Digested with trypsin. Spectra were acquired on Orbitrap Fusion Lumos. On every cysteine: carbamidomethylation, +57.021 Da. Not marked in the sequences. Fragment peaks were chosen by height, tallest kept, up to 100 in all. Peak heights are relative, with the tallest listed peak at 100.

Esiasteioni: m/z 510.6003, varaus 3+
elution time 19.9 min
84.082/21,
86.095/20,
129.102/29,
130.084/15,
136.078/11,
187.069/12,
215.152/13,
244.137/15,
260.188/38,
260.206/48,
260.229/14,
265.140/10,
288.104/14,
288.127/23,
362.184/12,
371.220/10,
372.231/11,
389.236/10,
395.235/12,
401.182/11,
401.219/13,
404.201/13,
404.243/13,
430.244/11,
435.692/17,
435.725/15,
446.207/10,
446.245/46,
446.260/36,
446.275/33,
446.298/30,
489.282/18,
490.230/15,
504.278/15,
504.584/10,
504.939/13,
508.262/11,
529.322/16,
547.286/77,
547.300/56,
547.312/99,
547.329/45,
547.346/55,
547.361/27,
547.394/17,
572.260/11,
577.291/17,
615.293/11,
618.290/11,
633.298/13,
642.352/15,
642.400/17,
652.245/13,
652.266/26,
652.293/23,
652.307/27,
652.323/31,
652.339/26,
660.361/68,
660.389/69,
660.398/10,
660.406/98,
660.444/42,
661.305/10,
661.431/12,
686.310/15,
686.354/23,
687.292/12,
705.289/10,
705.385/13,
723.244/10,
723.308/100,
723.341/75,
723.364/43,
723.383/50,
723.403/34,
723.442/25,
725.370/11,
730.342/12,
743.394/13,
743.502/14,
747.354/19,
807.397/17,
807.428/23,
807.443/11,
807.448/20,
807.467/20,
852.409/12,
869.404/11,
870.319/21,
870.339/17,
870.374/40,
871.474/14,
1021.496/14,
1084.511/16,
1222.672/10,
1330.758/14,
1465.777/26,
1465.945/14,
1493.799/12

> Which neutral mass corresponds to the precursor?
The neutral mass is 1528.779 Da, from (m/z − 1.00728) × 3.

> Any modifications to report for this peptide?
Yes. On the peptide: oxidation on M8.

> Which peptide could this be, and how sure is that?
KDYTSGAM(ox)LTGELK - firm

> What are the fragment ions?
84.082 [immonium K-NH3], 86.095 [immonium L/I], 129.102 [y1-H2O], 130.084 [y1-NH3], 136.078 [immonium Y], 244.137 [b2], 260.188 [y2], 371.220 [y3-H2O], 389.236 [y3], 435.692 [b8++], 446.260 [y4], 490.230 [b4-H2O], 504.584 [prec-H2O+++], 547.312 [y5], 642.400 [y6-H2O], 652.293 [b6], 660.389 [y6], 723.341 [b7], 807.428 [y7], 870.374 [b8], 1084.511 [b10]

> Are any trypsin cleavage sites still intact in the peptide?
Total missed: 1 (after K1).